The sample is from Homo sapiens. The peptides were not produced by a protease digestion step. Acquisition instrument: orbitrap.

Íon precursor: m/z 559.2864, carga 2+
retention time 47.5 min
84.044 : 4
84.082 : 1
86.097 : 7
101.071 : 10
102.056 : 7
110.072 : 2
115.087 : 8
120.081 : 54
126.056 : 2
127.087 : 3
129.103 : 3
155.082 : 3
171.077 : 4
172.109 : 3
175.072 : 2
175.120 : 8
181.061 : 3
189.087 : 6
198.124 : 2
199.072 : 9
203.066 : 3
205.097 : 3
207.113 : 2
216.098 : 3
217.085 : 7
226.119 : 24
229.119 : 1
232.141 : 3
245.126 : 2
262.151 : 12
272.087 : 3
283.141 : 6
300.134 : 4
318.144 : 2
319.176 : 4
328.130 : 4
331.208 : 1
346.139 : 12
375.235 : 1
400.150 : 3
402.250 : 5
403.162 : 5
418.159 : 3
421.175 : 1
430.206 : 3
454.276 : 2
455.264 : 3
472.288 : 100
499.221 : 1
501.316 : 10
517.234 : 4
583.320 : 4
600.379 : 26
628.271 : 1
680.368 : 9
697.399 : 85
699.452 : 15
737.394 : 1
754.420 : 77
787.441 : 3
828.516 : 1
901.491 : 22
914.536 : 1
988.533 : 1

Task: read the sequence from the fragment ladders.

Converting the precursor at m/z 559.2864 (2+) to neutral mass gives 1116.558 Da.

Beginning at water plus a proton (19.018), read the y ions from the C-terminus:
y1 175.120: +156.102 = R
y2 262.151: +87.031 = S
y3 375.235: +113.084 = L/I
y4 472.288: +97.053 = P
y6 697.399: +225.111 = possibly P + Q (order not shown)
y7 754.420: +57.021 = G
y8 901.491: +147.071 = F
y9 988.533: +87.042 = S
MH+ exceeds the last y ion by 129.03, corresponding to E

b-ion ladder, read starting at the N-terminus, from a single proton (1.007):
b2 217.085: +216.078 = possibly C + L/I, or D + T, or E + S (order not shown)
b4 421.175: +204.090 = possibly F + G (order not shown)

That gives ESFG<gap 225.111>PLSR; these steps do not settle the rest. Read L as L or I.

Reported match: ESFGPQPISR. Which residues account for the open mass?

The gap of 225.111 is PQ, calculated 225.111.
Its calculated mass is 1116.556 Da, and the precursor gives 1116.558.

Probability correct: 99%
Fragment matches:
175.120,y1
262.151,y2
375.235,y3
472.288,y4
697.399,y6
754.420,y7
901.491,y8
988.533,y9
217.085,b2
421.175,b4
245.126,y2-NH3
454.276,y4-H2O
455.264,y4-NH3
583.320,y5-NH3
680.368,y6-NH3
737.394,y7-NH3
199.072,b2-H2O
346.139,b3-H2O
403.162,b4-H2O
628.271,b6-H2O
102.056,a1
189.087,a2
127.087,GP-CO internal
155.082,GP internal
198.124,PQ-CO internal
205.097,FG internal
226.119,PQ internal
283.141,GPQ internal
430.206,FGPQ internal
84.044,immonium E-H2O
86.097,immonium L/I
101.071,immonium Q
120.081,immonium F